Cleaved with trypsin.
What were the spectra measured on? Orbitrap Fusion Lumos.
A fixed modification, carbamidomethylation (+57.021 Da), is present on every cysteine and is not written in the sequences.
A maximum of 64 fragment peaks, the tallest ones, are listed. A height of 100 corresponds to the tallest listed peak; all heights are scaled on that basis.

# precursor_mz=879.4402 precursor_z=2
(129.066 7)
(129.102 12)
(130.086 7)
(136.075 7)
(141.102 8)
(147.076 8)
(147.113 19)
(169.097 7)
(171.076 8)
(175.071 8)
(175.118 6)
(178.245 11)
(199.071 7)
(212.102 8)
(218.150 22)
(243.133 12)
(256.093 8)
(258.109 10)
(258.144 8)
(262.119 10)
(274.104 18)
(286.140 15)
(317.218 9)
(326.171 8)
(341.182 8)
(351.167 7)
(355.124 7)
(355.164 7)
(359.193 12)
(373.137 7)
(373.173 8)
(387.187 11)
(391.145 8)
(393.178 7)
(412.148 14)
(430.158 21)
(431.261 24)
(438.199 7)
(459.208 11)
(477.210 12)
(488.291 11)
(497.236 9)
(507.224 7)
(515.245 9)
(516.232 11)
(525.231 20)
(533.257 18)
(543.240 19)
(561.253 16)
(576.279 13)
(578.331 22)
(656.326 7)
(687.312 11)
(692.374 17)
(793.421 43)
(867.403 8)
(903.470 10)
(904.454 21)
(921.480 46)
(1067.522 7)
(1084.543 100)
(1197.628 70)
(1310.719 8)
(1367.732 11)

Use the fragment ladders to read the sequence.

Precursor at m/z 879.4402 and 2+, hence neutral mass 1756.866 Da.

Reading from the C-terminal end, the y series starts at water plus a proton (19.018):
y1 147.113: +128.095 = K
y2 218.150: +71.037 = A
y3 317.218: +99.068 = V
y4 431.261: +114.043 = N
y5 578.331: +147.070 = F
y6 692.374: +114.043 = N
y7 793.421: +101.047 = T
y8 921.480: +128.059 = Q
y9 1084.543: +163.063 = Y
y10 1197.628: +113.085 = L/I
y11 1310.719: +113.091 = L/I
y12 1367.732: +57.013 = G
Whole peptide (MH+) minus the last y ion: 390.14 = a gap that this step does not resolve

b series, N-terminal residue first, counted from a proton (1.007):
b2 175.071: +174.064 = possibly S + S
b4 391.145: +216.074 = a gap (could be D + T, or E + S, in either order)
b6 561.253: +170.108 = a gap (could be A + V, or G + L/I, in either order)

That gives {174.064}{216.074}GLLYQTNFNVAK; these steps do not settle the rest. L = Leu or Ile.

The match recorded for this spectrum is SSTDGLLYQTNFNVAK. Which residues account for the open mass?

174.064: SS, 174.064 by calculation
216.074: TD, 216.075 by calculation
Whole peptide: calculated 1756.863 Da, measured 1756.866.

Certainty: 0.99
Assignments:
  1084.543 y9
  1197.628 y10
  921.480 y8
  793.421 y7
  431.261 y4
  218.150 y2
  578.331 y5
  904.454 y8-17
  430.158 b5-18
  543.240 b6-18
  147.113 y1
  274.104 int. TDG
  533.257 a6
  692.374 y6
  561.253 b6
  286.140 int. DGL
  129.102 y1-18
  477.210 int. TNFN
  1367.732 y12
  387.187 int. TDGL
  262.119 int. NF
  258.109 b3-18
  903.470 y8-18
  317.218 y3
  391.145 b4
  147.076 a2
  175.071 b2
  1310.719 y11
  256.093 int. TDG-18
  130.086 y1-17
  507.224 int. YQTN
  1067.522 y9-17
  393.178 int. YQT
  373.137 b4-18
  656.326 b7-18
  136.075 Y immonium